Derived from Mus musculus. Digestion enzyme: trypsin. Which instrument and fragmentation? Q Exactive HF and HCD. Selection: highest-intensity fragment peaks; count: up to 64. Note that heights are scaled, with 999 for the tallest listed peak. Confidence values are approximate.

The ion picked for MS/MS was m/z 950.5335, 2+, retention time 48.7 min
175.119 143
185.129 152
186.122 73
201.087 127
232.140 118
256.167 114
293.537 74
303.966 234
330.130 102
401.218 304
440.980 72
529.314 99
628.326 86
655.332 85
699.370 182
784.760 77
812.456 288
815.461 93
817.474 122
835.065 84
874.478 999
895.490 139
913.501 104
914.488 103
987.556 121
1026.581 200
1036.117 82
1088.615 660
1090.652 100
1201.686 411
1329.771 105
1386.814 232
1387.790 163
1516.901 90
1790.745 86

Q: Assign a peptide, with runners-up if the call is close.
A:
1. ALAEEGKITIPTFKPER (prob. 0.99)

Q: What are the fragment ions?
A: 175.119 [y1]; 401.218 [y3]; 529.314 [y4]; 874.478 [y7]; 987.556 [y8]; 1088.615 [y9]; 1201.686 [y10]; 1329.771 [y11]; 1386.814 [y12]; 185.129 [b2]; 256.167 [b3]; 699.370 [b7]; 812.456 [b8]; 913.501 [b9]; 1026.581 [b10]; 895.490 [b9-H2O]; 201.087 [internal-AE]; 330.130 [internal-AEE]

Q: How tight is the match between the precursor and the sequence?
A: The calculated m/z comes out at 950.5306, for an error of +3.1 ppm.

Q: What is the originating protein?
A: Titin (Ttn, A2ASS6), residues 2058 to 2074.

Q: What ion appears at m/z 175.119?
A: The peak at m/z 175.119 is y1: the last residue (R), charge 1+.

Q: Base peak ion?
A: Ion: y7. m/z: 874.478. Corresponds to the last 7 residues (PTFKPER), charge 1+.